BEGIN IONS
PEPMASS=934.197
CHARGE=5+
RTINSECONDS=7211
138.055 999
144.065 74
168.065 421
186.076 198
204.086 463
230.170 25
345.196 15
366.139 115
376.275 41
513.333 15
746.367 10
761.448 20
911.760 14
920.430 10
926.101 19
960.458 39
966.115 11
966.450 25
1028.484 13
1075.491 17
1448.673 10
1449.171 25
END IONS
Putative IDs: unassigned
Neutral mass: 4665.949 Da

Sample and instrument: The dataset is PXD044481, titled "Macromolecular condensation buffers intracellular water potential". The sample derives from Mus musculus. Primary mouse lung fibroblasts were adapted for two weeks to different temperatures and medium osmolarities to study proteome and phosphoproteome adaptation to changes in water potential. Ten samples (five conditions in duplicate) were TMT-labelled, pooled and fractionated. The sample: material: primary lung fibroblasts; tmt channels: control, hypoosmotic, hyperosmotic, low temperature, high temperature (duplicates) mixed in one run. Digest: trypsin. Recorded with HCD fragmentation (instrument: Q Exactive).